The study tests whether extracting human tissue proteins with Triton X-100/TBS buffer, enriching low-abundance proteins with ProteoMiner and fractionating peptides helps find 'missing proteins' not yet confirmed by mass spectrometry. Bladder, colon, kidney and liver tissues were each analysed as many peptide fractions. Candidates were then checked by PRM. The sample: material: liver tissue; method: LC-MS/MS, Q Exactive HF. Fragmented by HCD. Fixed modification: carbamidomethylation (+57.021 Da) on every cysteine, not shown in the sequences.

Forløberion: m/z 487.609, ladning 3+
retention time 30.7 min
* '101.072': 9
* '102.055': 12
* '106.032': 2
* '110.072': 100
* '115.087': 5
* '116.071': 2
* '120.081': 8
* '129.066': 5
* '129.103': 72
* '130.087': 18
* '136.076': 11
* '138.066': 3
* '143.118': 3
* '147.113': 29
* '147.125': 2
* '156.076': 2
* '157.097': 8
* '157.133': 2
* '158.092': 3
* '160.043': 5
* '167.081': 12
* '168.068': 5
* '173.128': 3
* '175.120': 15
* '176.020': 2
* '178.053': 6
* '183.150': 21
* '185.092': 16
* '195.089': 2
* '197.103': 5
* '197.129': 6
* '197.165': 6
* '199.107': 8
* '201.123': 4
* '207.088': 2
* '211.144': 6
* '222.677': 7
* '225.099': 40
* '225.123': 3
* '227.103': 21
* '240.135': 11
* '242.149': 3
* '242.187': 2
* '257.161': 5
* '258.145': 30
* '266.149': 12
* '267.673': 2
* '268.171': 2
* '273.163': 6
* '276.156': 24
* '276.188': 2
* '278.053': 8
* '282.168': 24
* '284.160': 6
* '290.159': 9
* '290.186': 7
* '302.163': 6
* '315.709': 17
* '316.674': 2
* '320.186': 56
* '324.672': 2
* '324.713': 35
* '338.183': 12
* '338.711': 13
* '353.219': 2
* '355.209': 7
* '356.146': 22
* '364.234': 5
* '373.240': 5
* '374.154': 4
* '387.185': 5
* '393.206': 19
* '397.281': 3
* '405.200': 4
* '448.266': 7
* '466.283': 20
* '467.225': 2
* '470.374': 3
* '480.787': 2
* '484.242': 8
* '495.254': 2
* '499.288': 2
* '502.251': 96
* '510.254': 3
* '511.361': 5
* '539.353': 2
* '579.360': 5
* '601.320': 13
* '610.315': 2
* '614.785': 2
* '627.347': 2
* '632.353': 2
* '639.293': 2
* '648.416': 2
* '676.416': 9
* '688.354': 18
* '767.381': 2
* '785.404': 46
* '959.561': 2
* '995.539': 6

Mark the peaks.
y1+ +K at 147.113 | y2+ +E at 276.156 | y3+ +E at 405.200 | y4+ +P at 502.251 | y5+ +V at 601.320 | y6+ +S at 688.354 | y7+ +P at 785.404 | y7++ at 393.206 | y9+ +PL at 995.539 | b2+ +HS at 225.099 | b3+ +L at 338.183 | b4+ +K at 466.283 | b5++ +P at 282.168 | b6+ +L at 676.416 | b6++ at 338.711 | b9+ +PSV at 959.561 | y1-H2O+ at 129.103 | y1-NH3+ at 130.087 | y2-H2O+ at 258.145 | y3-H2O+ at 387.185 | y4-H2O+ at 484.242 | b2-H2O+ at 207.088 | b4-H2O+ at 448.266 | b5-H2O++ at 273.163 | a2+ at 197.103 | a6+ at 648.416 | int PS-CO at 157.097 | int PS-H2O at 167.081 | int SL-CO at 173.128 | int PL-CO at 183.150 | int PS at 185.092 | int VP at 197.129 | int PE-CO at 199.107 | int SL at 201.123 | int PL at 211.144 | int PE at 227.103 | int LK at 242.187 | int PSV-H2O at 266.149 | int PSV at 284.160 | int PEE at 356.146 | int PSVPE at 510.254 | imm. E at 102.055 | imm. H at 110.072

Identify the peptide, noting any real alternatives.
HSLKPLPSVPEEK (99%)

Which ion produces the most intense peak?
The annotation at m/z 110.072 is imm. H, which stands for the immonium ion of histidine.

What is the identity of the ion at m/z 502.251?
m/z 502.251, ion y4+, the last 4 residues (PEEK), charge 1+.

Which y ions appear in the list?
y1, y2, y3, y4, y5, y6, y7 and y9.

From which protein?
Serine/threonine-protein kinase PAK 2 (PAK2, Q13177), residues 35 to 47.